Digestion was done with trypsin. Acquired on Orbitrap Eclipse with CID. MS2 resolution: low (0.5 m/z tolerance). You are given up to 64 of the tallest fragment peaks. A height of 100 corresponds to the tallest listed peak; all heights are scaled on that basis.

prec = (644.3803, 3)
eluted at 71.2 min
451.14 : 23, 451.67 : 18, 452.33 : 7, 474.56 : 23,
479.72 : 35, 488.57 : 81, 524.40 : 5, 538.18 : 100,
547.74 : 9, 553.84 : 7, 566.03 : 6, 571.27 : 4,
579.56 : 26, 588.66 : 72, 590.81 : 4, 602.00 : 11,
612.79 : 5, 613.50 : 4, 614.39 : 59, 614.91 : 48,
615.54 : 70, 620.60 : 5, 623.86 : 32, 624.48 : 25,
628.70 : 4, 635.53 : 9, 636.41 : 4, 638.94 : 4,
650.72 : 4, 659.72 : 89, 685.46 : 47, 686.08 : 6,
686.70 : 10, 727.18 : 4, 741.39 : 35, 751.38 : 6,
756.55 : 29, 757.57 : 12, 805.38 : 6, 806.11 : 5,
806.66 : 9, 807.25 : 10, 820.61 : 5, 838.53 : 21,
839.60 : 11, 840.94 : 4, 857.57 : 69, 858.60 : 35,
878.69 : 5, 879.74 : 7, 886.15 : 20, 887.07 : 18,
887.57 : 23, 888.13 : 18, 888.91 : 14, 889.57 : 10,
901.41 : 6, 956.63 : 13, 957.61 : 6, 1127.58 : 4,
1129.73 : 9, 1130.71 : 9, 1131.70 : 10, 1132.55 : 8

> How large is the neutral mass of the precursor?
Neutral mass: 1930.119 Da; formula: (m/z − 1.00728) × 3.

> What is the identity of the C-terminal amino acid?
Lysine, symbol K.

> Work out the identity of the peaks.
b6++ (488.57); b7++ (538.18); y7++ (547.74); b8-H2O++ (579.56); b8++ (588.66); y8++ (590.81); y2 (614.39); b9-H2O++ (614.91); b9++ (623.86); b10++ (659.72); y3 (685.46); b11++ (741.39); b4 (751.38); y4 (756.55); y4 isotope (757.57); b5-H2O (820.61); b5 (838.53); b5 isotope (839.60); y5 (857.57); y5 isotope (858.60); y6 (956.63)

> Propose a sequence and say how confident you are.
1) [+304.2071]-GLIYSHVTAAYK[+304.2071], probability 0.99

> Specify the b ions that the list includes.
b4, b5, b6, b7, b8, b9, b10 and b11.

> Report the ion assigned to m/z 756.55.
m/z 756.55 is identified as y4, representing the last 4 residues (AAYK), charge 1+.